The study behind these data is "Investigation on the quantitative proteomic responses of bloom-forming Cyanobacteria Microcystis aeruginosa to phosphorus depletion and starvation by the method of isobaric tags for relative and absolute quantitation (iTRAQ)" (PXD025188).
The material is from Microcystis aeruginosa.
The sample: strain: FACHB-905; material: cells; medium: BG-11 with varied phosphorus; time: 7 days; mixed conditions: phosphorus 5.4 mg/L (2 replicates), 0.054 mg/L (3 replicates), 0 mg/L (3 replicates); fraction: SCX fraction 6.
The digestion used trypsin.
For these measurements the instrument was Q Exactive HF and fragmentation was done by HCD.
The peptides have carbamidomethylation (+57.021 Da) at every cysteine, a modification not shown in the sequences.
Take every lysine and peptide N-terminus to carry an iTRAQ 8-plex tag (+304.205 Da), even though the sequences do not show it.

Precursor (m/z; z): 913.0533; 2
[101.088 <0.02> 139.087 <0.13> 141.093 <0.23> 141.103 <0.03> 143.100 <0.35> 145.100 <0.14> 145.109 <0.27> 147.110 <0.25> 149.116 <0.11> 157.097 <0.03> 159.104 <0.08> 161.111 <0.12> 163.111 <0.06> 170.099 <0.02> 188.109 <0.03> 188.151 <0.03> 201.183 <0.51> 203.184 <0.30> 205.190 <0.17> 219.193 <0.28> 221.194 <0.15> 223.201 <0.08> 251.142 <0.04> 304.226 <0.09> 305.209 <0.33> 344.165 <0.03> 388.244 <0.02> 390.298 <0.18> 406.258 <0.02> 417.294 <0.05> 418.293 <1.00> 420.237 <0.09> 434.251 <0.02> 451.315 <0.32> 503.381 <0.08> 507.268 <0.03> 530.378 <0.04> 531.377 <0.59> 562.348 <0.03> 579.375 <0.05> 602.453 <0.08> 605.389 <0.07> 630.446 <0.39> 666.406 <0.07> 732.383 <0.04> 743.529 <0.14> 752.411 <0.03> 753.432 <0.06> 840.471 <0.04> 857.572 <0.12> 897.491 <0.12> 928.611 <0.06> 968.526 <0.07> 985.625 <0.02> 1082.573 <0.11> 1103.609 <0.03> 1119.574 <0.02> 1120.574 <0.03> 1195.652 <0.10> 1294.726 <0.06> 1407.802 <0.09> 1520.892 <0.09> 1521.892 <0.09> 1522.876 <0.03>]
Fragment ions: 305.21 cleaved tag, 390.30 a1, 418.29 b1, 451.32 y1, 503.38 a2, 531.38 b2, 562.35 y2-NH3, 579.38 y2, 602.45 a3, 630.45 b3, 666.41 y3, 743.53 b4, 753.43 y4, 840.47 y5, 857.57 b5, 897.49 y6, 928.61 b6, 968.53 y7, 985.63 b7, 1082.57 y8, 1195.65 y9, 1294.73 y10, 1407.80 y11
Match: ILVLNAGSSSQK (secure)
Elemental formula: C66[13C]14H141N21[15N]2O24; Precursor mass error: -0.5 ppm; Explained intensity: 49%; Bond coverage: 11 of 11; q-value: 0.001; Species: Microcystis aeruginosa; Order not fixed by the main ion series: none